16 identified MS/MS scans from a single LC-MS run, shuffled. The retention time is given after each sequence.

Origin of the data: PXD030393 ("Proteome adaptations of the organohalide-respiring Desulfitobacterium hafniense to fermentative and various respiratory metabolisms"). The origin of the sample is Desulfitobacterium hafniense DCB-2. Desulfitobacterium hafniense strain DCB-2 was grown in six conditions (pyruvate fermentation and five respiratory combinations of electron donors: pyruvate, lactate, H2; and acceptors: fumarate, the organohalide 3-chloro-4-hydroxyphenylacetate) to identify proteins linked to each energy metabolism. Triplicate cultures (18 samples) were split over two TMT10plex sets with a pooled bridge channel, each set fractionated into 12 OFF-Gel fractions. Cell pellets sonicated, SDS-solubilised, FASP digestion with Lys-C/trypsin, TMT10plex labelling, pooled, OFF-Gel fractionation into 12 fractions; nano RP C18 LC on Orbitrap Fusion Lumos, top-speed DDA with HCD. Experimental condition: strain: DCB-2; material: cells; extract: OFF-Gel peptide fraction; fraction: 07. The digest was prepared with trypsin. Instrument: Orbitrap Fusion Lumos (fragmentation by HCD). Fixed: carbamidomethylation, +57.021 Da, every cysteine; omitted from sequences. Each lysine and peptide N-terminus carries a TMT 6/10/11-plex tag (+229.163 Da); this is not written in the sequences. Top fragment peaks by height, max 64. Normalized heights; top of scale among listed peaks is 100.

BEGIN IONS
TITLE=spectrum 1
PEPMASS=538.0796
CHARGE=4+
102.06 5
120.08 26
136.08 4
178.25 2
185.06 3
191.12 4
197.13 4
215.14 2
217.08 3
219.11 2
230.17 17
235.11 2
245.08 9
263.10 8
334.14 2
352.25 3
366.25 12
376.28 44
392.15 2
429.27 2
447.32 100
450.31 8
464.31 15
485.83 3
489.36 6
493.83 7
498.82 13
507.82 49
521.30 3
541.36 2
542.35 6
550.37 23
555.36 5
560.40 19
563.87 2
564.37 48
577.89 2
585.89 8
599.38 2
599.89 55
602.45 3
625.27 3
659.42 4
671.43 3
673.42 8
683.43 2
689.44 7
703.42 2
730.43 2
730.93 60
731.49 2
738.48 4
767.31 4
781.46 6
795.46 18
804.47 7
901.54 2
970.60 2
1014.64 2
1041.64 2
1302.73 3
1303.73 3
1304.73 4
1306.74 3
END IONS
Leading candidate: GSKPVSLAFDEIAK, confident
Interpreted peaks:
376.28,y1
447.32,y2
560.40,y3
689.44,y4
804.47,y5
731.49,b3
366.25,b3^2
464.31,b5^2
1014.64,b6
507.82,b6^2
564.37,b7^2
599.89,b8^2
673.42,b9^2
730.93,b10^2
795.46,b11^2
671.43,y4-H2O
1304.73,y10-NH3
498.82,b6-H2O^2
555.36,b7-H2O^2
191.12,internal-AF-CO
197.13,internal-PV
217.08,internal-DE-CO
219.11,internal-AF
235.11,internal-FD-CO
245.08,internal-DE
263.10,internal-FD
334.14,internal-AFD
392.15,internal-FDE
542.35,internal-SKP
102.06,E immonium
120.08,F immonium
230.17,whole tag
RT: 93.6 min

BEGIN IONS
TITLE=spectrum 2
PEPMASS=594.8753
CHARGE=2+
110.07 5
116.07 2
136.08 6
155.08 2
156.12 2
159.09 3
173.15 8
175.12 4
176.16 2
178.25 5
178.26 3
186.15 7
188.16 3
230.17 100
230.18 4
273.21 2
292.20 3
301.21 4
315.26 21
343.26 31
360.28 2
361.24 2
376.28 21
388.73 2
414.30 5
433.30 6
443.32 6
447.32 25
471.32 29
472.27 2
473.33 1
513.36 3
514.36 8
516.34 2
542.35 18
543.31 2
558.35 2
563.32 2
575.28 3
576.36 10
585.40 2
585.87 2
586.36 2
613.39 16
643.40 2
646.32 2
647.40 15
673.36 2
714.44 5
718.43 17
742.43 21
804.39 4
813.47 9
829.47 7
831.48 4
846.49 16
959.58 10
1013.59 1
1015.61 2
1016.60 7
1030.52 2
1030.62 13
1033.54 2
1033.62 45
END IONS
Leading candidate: LQAAEAK, probable
Interpreted peaks:
376.28,y1
447.32,y2
576.36,y3
647.40,y4
718.43,y5
846.49,y6
343.26,b1
471.32,b2
542.35,b3
613.39,b4
742.43,b5
813.47,b6
558.35,y3-H2O
829.47,y6-NH3
315.26,a1
443.32,a2
514.36,a3
585.40,a4
714.44,a5
585.87,p-H2O^2
586.36,p-NH3^2
230.17,whole tag
RT: 63.9 min

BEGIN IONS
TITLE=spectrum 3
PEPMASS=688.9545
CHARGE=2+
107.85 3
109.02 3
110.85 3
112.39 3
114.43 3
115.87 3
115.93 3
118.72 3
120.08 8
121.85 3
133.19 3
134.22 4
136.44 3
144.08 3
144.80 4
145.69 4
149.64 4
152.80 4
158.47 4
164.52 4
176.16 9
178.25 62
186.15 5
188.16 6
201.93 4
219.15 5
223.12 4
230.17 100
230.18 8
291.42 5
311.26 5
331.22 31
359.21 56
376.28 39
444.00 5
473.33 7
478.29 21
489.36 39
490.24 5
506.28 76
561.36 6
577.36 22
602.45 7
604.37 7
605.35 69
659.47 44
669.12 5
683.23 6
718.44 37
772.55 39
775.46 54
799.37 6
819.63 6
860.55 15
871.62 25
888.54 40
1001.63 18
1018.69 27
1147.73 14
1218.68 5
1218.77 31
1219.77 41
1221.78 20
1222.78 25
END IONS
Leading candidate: EFVLGLLK, confident
Interpreted peaks:
376.28,y1
489.36,y2
602.45,y3
659.47,y4
772.55,y5
871.62,y6
1018.69,y7
359.21,b1
506.28,b2
605.35,b3
718.44,b4
775.46,b5
888.54,b6
1001.63,b7
331.22,a1
478.29,a2
577.36,a3
860.55,a6
120.08,F immonium
230.17,whole tag
RT: 116.1 min

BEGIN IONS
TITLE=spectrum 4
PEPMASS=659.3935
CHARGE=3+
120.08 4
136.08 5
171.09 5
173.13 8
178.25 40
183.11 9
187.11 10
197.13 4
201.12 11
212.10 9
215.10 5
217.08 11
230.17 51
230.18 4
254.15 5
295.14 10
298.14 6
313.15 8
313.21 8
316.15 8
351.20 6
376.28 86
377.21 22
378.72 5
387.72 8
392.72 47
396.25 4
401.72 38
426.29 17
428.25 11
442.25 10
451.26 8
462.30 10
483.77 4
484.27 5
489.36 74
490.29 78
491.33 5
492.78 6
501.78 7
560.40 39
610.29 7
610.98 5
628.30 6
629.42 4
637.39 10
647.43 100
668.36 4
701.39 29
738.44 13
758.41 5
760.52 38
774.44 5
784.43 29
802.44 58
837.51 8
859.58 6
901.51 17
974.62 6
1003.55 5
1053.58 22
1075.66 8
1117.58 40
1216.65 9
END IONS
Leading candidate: M(ox)IPNTVTDVISALK, confident
Interpreted peaks:
376.28,y1
489.36,y2
560.40,y3
647.43,y4
760.52,y5
859.58,y6
974.62,y7
1075.66,y8
377.21,b1
490.29,b2
701.39,b4
802.44,b5
901.51,b6
1117.58,b8
1216.65,b9
629.42,y4-H2O
426.29,b2-CH4SO
637.39,b4-CH4SO
738.44,b5-CH4SO
784.43,b5-H2O
837.51,b6-CH4SO
1053.58,b8-CH4SO
462.30,a2
774.44,a5
173.13,internal-TV-CO
183.11,internal-TV-H2O
187.11,internal-DV-CO
201.12,internal-TV
212.10,internal-PN
215.10,internal-DV
217.08,internal-TD
295.14,internal-PNT-H2O
298.14,internal-VTD-H2O
313.15,internal-PNT
316.15,internal-VTD
628.30,internal-PNTVTD
230.17,whole tag
RT: 118.6 min

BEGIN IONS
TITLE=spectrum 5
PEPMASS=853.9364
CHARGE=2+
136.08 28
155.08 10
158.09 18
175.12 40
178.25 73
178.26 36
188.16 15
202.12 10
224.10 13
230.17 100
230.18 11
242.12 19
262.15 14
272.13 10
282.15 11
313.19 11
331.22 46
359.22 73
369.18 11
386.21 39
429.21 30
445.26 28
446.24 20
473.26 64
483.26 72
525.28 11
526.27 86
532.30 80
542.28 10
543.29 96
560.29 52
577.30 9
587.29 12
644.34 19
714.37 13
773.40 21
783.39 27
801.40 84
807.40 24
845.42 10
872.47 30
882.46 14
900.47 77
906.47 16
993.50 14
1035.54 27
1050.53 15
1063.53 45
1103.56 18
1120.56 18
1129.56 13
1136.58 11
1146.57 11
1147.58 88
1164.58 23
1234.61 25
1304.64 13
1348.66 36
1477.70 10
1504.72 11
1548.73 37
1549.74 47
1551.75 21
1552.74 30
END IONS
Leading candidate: ENSPGSVYTPPSSR, confident
Interpreted peaks:
175.12,y1
262.15,y2
446.24,y4
543.29,y5
644.34,y6
807.40,y7
906.47,y8
993.50,y9
1050.53,y10
1147.58,y11
1234.61,y12
1348.66,y13
359.22,b1
473.26,b2
560.29,b3
714.37,b5
801.40,b6
900.47,b7
1063.53,b8
1164.58,b9
158.09,y1-NH3
429.21,y4-NH3
525.28,y5-H2O
526.27,y5-NH3
1129.56,y11-H2O
542.28,b3-H2O
783.39,b6-H2O
882.46,b7-H2O
1146.57,b9-H2O
331.22,a1
445.26,a2
532.30,a3
773.40,a6
872.47,a7
1035.54,a8
1136.58,a9
845.42,p-NH3^2
155.08,internal-PG
224.10,internal-SPG-H2O
242.12,internal-SPG
272.13,internal-PSS
282.15,internal-PPS
369.18,internal-PPSS
136.08,Y immonium
230.17,whole tag
RT: 59.4 min

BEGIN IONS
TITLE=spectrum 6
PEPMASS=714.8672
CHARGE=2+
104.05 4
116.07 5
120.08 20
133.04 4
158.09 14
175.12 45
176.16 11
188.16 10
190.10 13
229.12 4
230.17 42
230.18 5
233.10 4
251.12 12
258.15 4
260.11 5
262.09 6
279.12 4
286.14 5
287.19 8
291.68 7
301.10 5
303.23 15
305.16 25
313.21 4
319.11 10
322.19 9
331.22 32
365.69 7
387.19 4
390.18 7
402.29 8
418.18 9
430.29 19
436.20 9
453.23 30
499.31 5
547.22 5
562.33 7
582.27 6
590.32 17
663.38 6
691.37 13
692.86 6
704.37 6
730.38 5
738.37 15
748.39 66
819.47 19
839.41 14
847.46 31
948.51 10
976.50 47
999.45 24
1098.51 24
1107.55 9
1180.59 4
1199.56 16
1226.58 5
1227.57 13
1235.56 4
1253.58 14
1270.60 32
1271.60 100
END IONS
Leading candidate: TVCTGVEMFR, confident
Interpreted peaks:
175.12,y1
322.19,y2
453.23,y3
582.27,y4
738.37,y6
839.41,y7
999.45,y8
1098.51,y9
331.22,b1
430.29,b2
590.32,b3
691.37,b4
748.39,b5
847.46,b6
976.50,b7
1107.55,b8
158.09,y1-NH3
305.16,y2-NH3
436.20,y3-NH3
730.38,b5-H2O
303.23,a1
402.29,a2
562.33,a3
663.38,a4
819.47,a6
948.51,a7
229.12,internal-VE
251.12,internal-MF-CO
258.15,internal-TGV
260.11,internal-VC
262.09,internal-CT
279.12,internal-MF
286.14,internal-GVE
301.10,internal-CTG-H2O
319.11,internal-CTG
387.19,internal-TGVE
418.18,internal-VCTG
104.05,M immonium
120.08,F immonium
133.04,C(cam) immonium
230.17,whole tag
RT: 81.8 min

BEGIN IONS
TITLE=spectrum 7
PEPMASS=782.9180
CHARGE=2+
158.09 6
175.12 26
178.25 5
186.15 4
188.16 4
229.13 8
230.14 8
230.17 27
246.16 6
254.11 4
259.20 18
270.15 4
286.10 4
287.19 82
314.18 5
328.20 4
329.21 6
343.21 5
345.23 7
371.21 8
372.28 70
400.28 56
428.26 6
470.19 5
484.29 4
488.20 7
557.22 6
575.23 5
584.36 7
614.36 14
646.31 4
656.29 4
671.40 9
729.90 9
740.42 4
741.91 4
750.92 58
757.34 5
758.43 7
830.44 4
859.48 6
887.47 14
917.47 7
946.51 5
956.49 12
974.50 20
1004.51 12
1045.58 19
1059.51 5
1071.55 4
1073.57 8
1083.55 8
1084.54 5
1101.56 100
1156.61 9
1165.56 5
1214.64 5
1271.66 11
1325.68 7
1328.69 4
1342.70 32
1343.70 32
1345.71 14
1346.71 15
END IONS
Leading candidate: GIPSSSESVM(ox)VAR, confident
Interpreted peaks:
175.12,y1
246.16,y2
345.23,y3
1165.56,y11
287.19,b1
400.28,b2
584.36,b4
671.40,b5
758.43,b6
887.47,b7
974.50,b8
1073.57,b9
158.09,y1-NH3
229.13,y2-NH3
328.20,y3-NH3
428.26,y4-CH4SO
614.36,y6-CH4SO
830.44,y8-CH4SO
917.47,y9-CH4SO
1004.51,y10-CH4SO
1101.56,y11-CH4SO
1214.64,y12-CH4SO
740.42,b6-H2O
956.49,b8-H2O
1156.61,b10-CH4SO
259.20,a1
372.28,a2
859.48,a7
946.51,a8
1045.58,a9
750.92,p-CH4SO^2
488.20,internal-PSSSE
575.23,internal-PSSSES
230.17,whole tag
RT: 65.9 min

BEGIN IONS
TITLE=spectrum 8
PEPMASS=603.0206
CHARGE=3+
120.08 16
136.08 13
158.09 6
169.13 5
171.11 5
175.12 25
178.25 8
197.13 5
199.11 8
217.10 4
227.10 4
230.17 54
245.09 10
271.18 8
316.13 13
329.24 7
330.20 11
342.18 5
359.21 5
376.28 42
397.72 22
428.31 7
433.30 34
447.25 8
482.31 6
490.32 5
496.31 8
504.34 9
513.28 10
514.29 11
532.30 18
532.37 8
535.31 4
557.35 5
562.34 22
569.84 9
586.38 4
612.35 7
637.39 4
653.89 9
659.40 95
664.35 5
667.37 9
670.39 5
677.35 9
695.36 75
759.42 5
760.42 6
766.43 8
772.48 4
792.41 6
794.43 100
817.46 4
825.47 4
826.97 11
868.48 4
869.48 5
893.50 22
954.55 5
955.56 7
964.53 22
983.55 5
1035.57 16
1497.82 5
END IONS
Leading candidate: GASSYVVAAIPEGK, confident
Interpreted peaks:
376.28,y1
433.30,y2
562.34,y3
659.40,y4
330.20,y4^2
772.48,y5
532.30,b4
695.36,b5
794.43,b6
893.50,b7
964.53,b8
1035.57,b9
514.29,b4-H2O
677.35,b5-H2O
667.37,a5
766.43,a6
171.11,internal-VA
199.11,internal-PE-CO
227.10,internal-PE
136.08,Y immonium
230.17,whole tag
RT: 88.0 min

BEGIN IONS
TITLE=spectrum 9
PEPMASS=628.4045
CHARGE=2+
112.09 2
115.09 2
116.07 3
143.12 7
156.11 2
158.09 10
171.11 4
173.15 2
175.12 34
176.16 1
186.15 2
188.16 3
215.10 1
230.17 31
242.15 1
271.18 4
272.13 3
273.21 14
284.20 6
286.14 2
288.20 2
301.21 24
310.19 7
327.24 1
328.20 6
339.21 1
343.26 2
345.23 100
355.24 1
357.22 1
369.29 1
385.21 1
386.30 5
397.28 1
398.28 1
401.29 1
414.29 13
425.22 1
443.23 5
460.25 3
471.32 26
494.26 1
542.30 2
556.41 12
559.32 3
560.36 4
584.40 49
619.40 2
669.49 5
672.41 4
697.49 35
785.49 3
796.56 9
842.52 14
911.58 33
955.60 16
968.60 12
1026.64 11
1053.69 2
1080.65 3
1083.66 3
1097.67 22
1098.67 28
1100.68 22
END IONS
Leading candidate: ALGLIVDGLR, confident
Interpreted peaks:
175.12,y1
288.20,y2
345.23,y3
460.25,y4
559.32,y5
672.41,y6
785.49,y7
842.52,y8
955.60,y9
301.21,b1
414.29,b2
471.32,b3
584.40,b4
697.49,b5
796.56,b6
911.58,b7
968.60,b8
158.09,y1-NH3
271.18,y2-NH3
328.20,y3-NH3
443.23,y4-NH3
542.30,y5-NH3
273.21,a1
386.30,a2
556.41,a4
669.49,a5
619.40,p-H2O^2
143.12,internal-LG-CO
171.11,internal-LG
215.10,internal-VD
272.13,internal-VDG
284.20,internal-LGL
286.14,internal-DGL
385.21,internal-IVDG
397.28,internal-LGLI
112.09,R-NH3 immonium
230.17,whole tag
RT: 107.4 min

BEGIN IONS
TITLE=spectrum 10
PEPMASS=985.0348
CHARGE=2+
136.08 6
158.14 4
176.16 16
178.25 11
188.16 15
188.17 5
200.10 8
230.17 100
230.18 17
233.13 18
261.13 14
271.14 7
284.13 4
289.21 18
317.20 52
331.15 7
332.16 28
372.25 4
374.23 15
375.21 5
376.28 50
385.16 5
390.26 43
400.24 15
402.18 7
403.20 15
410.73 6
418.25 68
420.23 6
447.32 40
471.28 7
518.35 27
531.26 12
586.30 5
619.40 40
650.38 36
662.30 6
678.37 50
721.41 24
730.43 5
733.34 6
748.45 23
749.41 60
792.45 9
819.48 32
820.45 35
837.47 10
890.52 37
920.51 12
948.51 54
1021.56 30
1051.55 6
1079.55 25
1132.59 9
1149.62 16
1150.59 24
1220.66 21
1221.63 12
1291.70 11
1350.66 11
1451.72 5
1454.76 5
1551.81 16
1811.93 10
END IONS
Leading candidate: STPYAAQMAAETAAK, confident
Interpreted peaks:
376.28,y1
447.32,y2
518.35,y3
619.40,y4
748.45,y5
819.48,y6
890.52,y7
1021.56,y8
1149.62,y9
1220.66,y10
1291.70,y11
1454.76,y12
1551.81,y13
317.20,b1
418.25,b2
678.37,b4
749.41,b5
820.45,b6
948.51,b7
1079.55,b8
1150.59,b9
1221.63,b10
1350.66,b11
1451.72,b12
730.43,y5-H2O
1132.59,y9-NH3
400.24,b2-H2O
289.21,a1
390.26,a2
650.38,a4
721.41,a5
792.45,a6
920.51,a7
1051.55,a8
200.10,internal-AQ
233.13,internal-PY-CO
261.13,internal-PY
271.14,internal-AAQ
331.15,internal-AQM
332.16,internal-PYA
402.18,internal-AAQM
403.20,internal-PYAA
531.26,internal-PYAAQ
662.30,internal-PYAAQM
136.08,Y immonium
230.17,whole tag
RT: 79.4 min

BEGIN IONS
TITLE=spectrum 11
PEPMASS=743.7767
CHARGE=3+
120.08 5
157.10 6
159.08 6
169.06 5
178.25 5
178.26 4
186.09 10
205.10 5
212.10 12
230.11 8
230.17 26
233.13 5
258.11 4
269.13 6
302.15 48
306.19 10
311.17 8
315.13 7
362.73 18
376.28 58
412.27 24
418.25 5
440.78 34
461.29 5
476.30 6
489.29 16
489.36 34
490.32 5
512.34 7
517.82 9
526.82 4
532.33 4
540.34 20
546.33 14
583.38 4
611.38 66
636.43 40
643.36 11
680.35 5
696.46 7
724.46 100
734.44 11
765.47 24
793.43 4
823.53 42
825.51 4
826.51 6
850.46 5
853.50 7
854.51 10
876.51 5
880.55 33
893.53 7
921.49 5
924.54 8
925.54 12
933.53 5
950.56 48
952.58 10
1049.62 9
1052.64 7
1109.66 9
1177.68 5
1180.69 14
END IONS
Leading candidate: PNVAIVGATGAVGQEFLK, confident
Interpreted peaks:
376.28,y1
489.36,y2
636.43,y3
765.47,y4
893.53,y5
950.56,y6
1049.62,y7
1177.68,y9
540.34,b3
611.38,b4
724.46,b5
823.53,b6
880.55,b7
1052.64,b9
1109.66,b10
1180.69,b11
876.51,y5-NH3
933.53,y6-NH3
512.34,a3
583.38,a4
696.46,a5
157.10,internal-VG
159.08,internal-TG
186.09,internal-GQ
212.10,internal-GAT-H2O
230.11,internal-GAT
258.11,internal-QE
315.13,internal-GQE
120.08,F immonium
230.17,whole tag
Looks chimeric with: FDSTIGANTVLM(ox)PFGGK (3+), giving y3 490.32, b4 680.35, y5 734.44, b5 793.43, b6 850.46, b7 921.49
RT: 108.6 min

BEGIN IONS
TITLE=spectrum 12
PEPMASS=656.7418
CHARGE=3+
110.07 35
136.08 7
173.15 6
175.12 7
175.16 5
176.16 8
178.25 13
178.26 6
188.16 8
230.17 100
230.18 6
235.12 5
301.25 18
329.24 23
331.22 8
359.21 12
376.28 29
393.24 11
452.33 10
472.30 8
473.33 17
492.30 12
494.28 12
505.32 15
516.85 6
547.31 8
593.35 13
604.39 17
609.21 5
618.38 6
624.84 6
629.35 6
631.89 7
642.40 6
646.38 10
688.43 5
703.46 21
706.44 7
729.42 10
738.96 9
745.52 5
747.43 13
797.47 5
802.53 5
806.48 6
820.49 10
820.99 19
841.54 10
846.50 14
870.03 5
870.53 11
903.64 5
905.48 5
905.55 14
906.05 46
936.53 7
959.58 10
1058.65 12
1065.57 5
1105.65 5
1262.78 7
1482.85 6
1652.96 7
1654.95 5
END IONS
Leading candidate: VYTITEEGLKK, confident
Interpreted peaks:
376.28,y1
903.64,y4
452.33,y4^2
516.85,y5^2
1262.78,y7
631.89,y7^2
688.43,y8^2
738.96,y9^2
820.49,y10^2
329.24,b1
492.30,b2
593.35,b3
706.44,b4
936.53,b6
1065.57,b7
301.25,a1
136.08,Y immonium
230.17,whole tag
820.99,y10^2 M+1
RT: 83.8 min

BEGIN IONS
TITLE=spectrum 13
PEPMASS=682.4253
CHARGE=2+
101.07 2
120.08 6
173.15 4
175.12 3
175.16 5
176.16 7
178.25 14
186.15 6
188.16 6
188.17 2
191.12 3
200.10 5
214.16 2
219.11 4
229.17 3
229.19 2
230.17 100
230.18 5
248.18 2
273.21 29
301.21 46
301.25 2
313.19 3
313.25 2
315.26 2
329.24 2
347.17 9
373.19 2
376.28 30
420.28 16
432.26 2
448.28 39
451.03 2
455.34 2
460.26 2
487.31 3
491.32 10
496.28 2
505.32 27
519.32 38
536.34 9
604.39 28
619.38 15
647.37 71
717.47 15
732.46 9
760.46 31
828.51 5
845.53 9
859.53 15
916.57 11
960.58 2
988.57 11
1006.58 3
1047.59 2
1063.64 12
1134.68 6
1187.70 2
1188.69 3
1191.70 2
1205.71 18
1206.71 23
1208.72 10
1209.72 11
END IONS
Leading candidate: AFAQIVEK, confident
Interpreted peaks:
376.28,y1
505.32,y2
604.39,y3
717.47,y4
845.53,y5
916.57,y6
1063.64,y7
301.21,b1
448.28,b2
519.32,b3
647.37,b4
760.46,b5
859.53,b6
988.57,b7
487.31,y2-H2O
828.51,y5-NH3
273.21,a1
420.28,a2
491.32,a3
619.38,a4
732.46,a5
960.58,a7
191.12,internal-FA-CO
200.10,internal-AQ
219.11,internal-FA
313.19,internal-AQI
347.17,internal-FAQ
460.26,internal-FAQI
101.07,Q immonium
120.08,F immonium
230.17,whole tag
RT: 88.0 min

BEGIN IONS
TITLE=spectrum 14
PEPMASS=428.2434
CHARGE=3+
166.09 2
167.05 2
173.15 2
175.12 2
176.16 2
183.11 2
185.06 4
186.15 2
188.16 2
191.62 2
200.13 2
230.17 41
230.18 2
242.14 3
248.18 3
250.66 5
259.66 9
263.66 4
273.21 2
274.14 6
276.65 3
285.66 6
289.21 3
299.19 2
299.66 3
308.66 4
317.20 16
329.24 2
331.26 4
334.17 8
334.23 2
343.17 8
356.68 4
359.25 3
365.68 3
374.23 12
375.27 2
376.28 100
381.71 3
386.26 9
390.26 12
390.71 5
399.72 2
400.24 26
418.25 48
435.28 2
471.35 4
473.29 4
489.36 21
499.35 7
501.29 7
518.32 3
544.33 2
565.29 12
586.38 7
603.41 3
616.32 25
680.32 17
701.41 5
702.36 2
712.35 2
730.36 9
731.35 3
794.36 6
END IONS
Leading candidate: STM(ox)DNIK, confident
Interpreted peaks:
376.28,y1
489.36,y2
603.41,y3
317.20,b1
418.25,b2
565.29,b3
680.32,b4
794.36,b5
359.25,y1-NH3
471.35,y2-H2O
586.38,y3-NH3
701.41,y4-NH3
400.24,b2-H2O
501.29,b3-CH4SO
616.32,b4-CH4SO
730.36,b5-CH4SO
289.21,a1
390.26,a2
230.17,whole tag
RT: 54.9 min

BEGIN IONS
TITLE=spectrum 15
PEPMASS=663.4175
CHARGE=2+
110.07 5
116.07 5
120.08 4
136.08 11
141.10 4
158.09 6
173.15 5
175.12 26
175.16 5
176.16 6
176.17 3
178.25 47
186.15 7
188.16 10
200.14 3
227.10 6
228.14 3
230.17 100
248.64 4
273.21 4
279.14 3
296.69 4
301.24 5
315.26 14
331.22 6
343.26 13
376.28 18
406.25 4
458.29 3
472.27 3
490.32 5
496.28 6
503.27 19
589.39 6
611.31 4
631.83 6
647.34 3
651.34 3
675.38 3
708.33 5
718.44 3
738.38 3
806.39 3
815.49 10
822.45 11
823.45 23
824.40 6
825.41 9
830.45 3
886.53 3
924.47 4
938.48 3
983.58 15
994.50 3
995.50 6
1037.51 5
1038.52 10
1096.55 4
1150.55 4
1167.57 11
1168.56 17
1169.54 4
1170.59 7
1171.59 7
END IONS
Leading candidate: IPAPEVNK, confident
Interpreted peaks:
376.28,y1
490.32,y2
589.39,y3
718.44,y4
815.49,y5
886.53,y6
983.58,y7
343.26,b1
315.26,a1
230.17,whole tag
Looks chimeric with: TGDFSSVNIR (2+), giving y1 175.12, b3 503.27, y6 675.38, y7 822.45, b6 824.40, y9 994.50, b8 1037.51
RT: 77.7 min

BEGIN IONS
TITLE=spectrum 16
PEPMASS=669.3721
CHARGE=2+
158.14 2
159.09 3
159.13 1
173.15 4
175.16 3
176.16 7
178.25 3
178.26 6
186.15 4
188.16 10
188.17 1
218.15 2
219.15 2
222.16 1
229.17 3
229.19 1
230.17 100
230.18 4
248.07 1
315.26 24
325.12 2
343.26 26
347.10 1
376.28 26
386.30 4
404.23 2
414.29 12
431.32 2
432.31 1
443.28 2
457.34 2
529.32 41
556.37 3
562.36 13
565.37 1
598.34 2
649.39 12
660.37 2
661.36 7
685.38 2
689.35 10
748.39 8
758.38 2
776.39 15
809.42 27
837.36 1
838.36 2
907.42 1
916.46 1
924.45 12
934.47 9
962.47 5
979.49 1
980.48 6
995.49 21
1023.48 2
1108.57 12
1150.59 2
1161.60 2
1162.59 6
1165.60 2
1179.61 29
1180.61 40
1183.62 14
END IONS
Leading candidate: LADCSWK, confident
Interpreted peaks:
376.28,y1
562.36,y2
649.39,y3
809.42,y4
924.45,y5
995.49,y6
343.26,b1
414.29,b2
529.32,b3
689.35,b4
776.39,b5
962.47,b6
907.42,y5-NH3
758.38,b5-H2O
315.26,a1
386.30,a2
661.36,a4
748.39,a5
934.47,a6
660.37,p-H2O^2
248.07,internal-CS
347.10,internal-ADC
159.09,W immonium
230.17,whole tag
RT: 79.7 min